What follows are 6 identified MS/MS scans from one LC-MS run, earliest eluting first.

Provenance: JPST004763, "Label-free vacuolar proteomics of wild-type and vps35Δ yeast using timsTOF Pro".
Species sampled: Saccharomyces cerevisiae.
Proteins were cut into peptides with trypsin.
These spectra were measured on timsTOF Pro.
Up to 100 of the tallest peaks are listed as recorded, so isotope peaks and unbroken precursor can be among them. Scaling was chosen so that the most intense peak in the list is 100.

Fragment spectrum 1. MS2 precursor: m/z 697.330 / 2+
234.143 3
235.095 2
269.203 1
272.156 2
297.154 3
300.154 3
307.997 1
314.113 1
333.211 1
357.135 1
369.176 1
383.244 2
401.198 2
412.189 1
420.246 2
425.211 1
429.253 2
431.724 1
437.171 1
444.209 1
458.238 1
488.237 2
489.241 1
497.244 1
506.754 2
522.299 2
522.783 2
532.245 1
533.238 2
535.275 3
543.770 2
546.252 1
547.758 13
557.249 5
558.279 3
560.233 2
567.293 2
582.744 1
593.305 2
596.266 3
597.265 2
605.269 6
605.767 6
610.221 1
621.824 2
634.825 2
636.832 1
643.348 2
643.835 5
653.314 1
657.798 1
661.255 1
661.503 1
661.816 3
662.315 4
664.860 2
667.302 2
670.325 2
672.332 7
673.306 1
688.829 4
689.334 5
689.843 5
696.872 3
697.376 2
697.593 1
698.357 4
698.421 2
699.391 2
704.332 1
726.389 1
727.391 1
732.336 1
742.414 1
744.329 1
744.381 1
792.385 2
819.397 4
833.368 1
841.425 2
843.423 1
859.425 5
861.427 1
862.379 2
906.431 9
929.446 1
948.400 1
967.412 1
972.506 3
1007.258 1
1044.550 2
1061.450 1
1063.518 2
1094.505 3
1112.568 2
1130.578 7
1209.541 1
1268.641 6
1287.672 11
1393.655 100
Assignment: ALDTSSFHDSVSK
Certainty: 99%
Theoretical neutral mass: 1392.6521 Da | Intensity explained: 58% | From protein: Phosphatidylinositol N-acetylglucosaminyltransferase GPI3 subunit (SPT14, P32363)
Annotated peaks: {"234.143": "y2", "272.156": "a3", "300.154": "b3", "333.211": "y3", "401.198": "b4", "420.246": "y4", "488.237": "b5", "489.241": "b5 isotope", "497.244": "y9²⁺", "535.275": "y5", "547.758": "y10²⁺", "557.249": "b6-H2O", "596.266": "y11-H2O²⁺", "605.269": "y11²⁺", "605.767": "y11²⁺ isotope", "653.314": "y12-NH3²⁺", "661.816": "y12²⁺", "662.315": "y12²⁺ isotope", "672.332": "y6", "688.829": "precursor-NH3²⁺", "689.334": "precursor-NH3²⁺ isotope", "704.332": "b7-H2O", "819.397": "y7", "906.431": "y8", "1061.450": "b10", "1094.505": "y10", "1209.541": "y11", "1393.655": "precursor"}

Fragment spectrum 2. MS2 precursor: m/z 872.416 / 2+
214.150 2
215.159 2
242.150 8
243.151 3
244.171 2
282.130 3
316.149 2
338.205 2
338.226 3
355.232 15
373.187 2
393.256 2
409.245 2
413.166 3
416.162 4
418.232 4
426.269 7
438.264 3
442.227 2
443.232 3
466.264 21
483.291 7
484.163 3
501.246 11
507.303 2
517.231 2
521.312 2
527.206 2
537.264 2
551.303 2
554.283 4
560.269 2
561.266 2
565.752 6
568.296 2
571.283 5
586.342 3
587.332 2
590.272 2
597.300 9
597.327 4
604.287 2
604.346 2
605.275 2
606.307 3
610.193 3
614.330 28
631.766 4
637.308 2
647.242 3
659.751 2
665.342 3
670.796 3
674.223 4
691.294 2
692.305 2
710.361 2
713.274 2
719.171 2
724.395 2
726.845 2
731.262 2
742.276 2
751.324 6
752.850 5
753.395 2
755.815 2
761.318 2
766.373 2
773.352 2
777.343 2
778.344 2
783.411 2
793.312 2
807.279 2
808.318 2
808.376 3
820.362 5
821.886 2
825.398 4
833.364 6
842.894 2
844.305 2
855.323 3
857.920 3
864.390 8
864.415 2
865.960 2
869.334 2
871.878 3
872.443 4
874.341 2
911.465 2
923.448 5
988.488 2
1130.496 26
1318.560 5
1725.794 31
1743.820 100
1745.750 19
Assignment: QLIAGMPAEGGDGEAAEK
Certainty: 99%
Theoretical neutral mass: 1742.8145 Da | Intensity explained: 50% | From protein: Replication factor C subunit 1 (RFC1, P38630)
Annotated peaks: {"242.150": "b2", "338.205": "b3-NH3", "355.232": "b3", "409.245": "b4-NH3", "418.232": "y4", "426.269": "b4", "466.264": "b5-NH3", "483.291": "b5", "517.231": "y11²⁺", "527.206": "int PAEGGD", "565.752": "y12²⁺", "586.342": "a6", "597.300": "b6-NH3", "604.287": "y6", "614.330": "b6", "808.376": "y17²⁺", "833.364": "y9", "911.465": "b9", "1130.496": "y12", "1318.560": "y14", "1743.820": "precursor"}

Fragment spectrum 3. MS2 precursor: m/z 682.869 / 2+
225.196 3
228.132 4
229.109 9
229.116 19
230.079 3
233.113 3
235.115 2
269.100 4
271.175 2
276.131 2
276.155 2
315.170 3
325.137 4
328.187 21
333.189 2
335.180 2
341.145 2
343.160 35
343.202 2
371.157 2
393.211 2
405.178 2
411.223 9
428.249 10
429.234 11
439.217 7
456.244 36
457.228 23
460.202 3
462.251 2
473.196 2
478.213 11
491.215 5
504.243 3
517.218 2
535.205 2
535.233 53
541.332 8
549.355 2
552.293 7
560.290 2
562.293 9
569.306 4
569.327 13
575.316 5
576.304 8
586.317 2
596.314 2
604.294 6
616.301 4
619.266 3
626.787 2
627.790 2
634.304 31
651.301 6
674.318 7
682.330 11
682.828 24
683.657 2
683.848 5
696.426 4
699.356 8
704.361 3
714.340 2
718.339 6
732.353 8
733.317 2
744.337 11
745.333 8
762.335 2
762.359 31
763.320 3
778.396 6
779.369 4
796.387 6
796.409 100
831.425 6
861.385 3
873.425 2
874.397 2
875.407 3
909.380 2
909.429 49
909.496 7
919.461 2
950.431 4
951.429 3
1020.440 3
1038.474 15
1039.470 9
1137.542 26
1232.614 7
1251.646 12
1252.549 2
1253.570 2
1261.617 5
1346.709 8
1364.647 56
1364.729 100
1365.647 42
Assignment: LNDLIPHTQWK
Certainty: 99%
Theoretical neutral mass: 1363.7248 Da | Intensity explained: 35% | From protein: Sphingosine-1-phosphate lyase (DPL1, Q05567)
Annotated peaks: {"228.132": "b2", "315.170": "a3", "333.189": "y2", "343.160": "b3", "428.249": "a4", "439.217": "b4-NH3", "456.244": "b4", "541.332": "a5", "562.293": "y4", "569.306": "y9²⁺", "569.327": "b5", "699.356": "y5", "778.396": "y6-H2O", "796.409": "y6", "909.496": "y7", "1251.646": "y10", "1364.729": "precursor"}

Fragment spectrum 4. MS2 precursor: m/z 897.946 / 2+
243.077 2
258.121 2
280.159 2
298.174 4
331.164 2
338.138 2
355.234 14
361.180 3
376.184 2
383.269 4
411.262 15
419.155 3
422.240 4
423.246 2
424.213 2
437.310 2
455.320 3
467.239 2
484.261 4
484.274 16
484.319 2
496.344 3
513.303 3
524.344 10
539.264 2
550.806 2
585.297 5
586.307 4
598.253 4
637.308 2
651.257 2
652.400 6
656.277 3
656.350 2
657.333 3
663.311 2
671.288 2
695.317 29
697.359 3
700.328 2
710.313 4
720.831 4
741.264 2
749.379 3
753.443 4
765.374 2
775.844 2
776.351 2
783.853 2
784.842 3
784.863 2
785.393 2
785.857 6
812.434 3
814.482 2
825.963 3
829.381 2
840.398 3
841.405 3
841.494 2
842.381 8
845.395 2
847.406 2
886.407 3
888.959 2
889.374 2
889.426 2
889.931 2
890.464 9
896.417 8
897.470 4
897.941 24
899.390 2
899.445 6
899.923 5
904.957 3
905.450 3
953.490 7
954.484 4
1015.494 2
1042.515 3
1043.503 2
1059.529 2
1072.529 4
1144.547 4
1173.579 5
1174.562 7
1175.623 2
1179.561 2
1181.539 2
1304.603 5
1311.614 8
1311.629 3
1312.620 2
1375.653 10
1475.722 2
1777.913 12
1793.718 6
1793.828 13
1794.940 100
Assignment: LLQEPDSGIFPC[Carbamidomethyl]QYK
Certainty: 90%
Theoretical neutral mass: 1793.8658 Da | Intensity explained: 25% | From protein: Lanosterol synthase ERG7 (ERG7, P38604)
Annotated peaks: {"355.234": "b3", "484.274": "b4", "598.253": "y4", "695.317": "y5", "720.831": "y12²⁺", "765.374": "b7-H2O", "775.844": "y13-H2O²⁺", "776.351": "y13-NH3²⁺", "784.863": "y13²⁺", "840.398": "b8", "841.405": "b8 isotope", "842.381": "y6", "889.426": "precursor-NH3²⁺", "889.931": "precursor-NH3²⁺ isotope", "897.941": "precursor²⁺", "953.490": "b9", "1311.614": "y11", "1312.620": "y11 isotope"}

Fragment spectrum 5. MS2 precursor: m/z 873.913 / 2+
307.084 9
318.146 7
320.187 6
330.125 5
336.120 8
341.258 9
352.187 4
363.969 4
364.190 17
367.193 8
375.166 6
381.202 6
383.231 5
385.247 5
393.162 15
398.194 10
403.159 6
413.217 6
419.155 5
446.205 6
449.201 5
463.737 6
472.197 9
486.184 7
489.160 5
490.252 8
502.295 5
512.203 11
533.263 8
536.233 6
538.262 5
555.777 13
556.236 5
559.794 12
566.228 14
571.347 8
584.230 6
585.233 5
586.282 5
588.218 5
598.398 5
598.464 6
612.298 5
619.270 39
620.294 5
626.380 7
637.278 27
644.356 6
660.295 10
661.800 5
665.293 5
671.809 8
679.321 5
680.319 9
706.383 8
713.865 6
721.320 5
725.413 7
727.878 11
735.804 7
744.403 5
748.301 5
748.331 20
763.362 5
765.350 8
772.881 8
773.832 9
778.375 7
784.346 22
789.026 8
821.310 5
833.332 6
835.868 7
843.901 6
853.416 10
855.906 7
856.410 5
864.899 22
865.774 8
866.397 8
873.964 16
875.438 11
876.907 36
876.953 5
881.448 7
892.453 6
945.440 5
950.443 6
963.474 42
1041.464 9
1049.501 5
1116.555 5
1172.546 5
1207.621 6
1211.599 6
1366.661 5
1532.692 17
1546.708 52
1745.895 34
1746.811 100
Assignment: SIYGDTFPDENFTLK
Certainty: 90%
Theoretical neutral mass: 1745.8148 Da | Intensity explained: 35% | From protein: Peptidyl-prolyl cis-trans isomerase B (CPR2, P23285)
Annotated peaks: {"336.120": "int YGD", "364.190": "b3", "449.201": "int IYGD", "536.233": "b5", "555.777": "y9²⁺", "619.270": "b6-H2O", "637.278": "b6", "765.350": "y13-NH3²⁺", "784.346": "b7", "864.899": "precursor-H2O²⁺", "963.474": "y8", "1211.599": "y10", "1546.708": "y13", "1746.811": "precursor"}

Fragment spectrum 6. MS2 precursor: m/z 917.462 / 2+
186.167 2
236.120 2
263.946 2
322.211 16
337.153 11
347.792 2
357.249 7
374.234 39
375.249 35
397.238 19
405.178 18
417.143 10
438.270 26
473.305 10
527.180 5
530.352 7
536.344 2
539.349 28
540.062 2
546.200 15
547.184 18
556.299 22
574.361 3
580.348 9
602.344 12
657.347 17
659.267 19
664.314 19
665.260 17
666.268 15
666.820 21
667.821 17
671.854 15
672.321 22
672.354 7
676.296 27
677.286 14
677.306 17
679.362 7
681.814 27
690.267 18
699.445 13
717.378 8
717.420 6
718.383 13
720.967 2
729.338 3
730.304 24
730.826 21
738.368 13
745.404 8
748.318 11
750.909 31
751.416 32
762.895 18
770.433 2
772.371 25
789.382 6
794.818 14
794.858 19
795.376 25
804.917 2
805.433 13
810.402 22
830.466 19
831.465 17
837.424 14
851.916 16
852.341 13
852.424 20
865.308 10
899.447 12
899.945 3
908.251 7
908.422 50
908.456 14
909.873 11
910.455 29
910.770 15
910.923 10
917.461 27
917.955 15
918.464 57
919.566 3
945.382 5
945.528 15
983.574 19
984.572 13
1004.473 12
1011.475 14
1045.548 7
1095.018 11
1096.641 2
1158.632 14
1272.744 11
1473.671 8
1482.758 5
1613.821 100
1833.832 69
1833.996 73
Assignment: DSMTQILQSIDEVQVK
Certainty: 99%
Theoretical neutral mass: 1832.9190 Da | Intensity explained: 25% | From protein: Mannosyltransferase KTR6 (KTR6, P54070)
Annotated peaks: {"374.234": "y3", "417.143": "b4-H2O", "473.305": "y4", "602.344": "y5", "659.267": "b6-NH3", "676.296": "b6", "717.378": "y6", "750.909": "y13²⁺", "751.416": "y13²⁺ isotope", "789.382": "b7", "830.466": "y7", "831.465": "y7 isotope", "908.456": "precursor-H2O²⁺", "917.461": "precursor²⁺", "917.955": "precursor²⁺ isotope", "1004.473": "b9", "1045.548": "y9", "1158.632": "y10", "1613.821": "y14-H2O"}